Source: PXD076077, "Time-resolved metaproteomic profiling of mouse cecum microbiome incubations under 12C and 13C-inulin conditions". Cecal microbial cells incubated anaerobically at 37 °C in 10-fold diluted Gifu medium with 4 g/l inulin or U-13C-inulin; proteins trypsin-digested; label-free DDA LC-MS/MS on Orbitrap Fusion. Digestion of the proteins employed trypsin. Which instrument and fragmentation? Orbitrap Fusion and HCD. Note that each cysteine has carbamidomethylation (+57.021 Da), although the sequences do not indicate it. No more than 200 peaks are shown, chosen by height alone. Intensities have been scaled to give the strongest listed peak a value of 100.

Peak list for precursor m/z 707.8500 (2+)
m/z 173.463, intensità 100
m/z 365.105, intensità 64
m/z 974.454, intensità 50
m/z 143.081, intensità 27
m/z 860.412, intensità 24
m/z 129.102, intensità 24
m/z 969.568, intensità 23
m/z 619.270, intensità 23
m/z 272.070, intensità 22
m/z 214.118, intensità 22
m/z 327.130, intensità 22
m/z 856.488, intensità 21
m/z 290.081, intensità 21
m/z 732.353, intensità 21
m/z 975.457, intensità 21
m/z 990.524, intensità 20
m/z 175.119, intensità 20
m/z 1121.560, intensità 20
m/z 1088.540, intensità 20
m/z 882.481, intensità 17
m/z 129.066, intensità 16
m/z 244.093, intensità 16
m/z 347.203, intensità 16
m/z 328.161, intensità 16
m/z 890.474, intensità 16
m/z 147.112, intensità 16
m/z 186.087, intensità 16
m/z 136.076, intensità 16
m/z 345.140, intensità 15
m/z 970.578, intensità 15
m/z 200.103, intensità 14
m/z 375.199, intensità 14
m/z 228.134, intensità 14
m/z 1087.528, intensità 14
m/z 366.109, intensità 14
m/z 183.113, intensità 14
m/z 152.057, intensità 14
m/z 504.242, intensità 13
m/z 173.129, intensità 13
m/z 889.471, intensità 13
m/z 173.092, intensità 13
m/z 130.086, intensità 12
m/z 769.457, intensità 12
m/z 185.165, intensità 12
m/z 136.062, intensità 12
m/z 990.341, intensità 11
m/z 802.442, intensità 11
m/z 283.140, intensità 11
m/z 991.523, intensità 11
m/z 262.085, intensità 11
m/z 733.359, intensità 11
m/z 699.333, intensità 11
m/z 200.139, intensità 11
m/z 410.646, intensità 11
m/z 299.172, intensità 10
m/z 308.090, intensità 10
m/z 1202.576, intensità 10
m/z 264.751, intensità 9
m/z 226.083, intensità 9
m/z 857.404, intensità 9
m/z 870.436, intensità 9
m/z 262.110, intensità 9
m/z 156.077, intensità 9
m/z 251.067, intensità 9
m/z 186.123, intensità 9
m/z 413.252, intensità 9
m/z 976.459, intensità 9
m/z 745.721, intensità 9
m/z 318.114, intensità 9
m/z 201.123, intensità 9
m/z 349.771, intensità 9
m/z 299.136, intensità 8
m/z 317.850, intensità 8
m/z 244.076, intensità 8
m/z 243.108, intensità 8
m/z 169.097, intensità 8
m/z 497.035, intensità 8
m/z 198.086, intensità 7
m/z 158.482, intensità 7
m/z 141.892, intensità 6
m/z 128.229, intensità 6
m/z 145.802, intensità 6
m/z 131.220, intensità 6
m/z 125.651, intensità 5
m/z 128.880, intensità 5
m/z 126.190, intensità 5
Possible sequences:
1. AAANLNQLDEAER (confident, 99%)
Calculated monoisotopic mass: 1413.6848 Da | Error: +0.4 ppm | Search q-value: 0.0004 | Measured neutral mass: 1413.685 Da
Explained peaks:
143.081 → b2
175.119 → y1
186.123 → a3
214.118 → b3
299.172 → ANL internal
328.161 → b4
375.199 → y3
504.242 → y4
619.270 → y5
699.333 → precursor-17^2
732.353 → y6
733.359 → y6 13C
860.412 → y7
974.454 → y8
975.457 → y8 13C
976.459 → y8 13C2
1087.528 → y9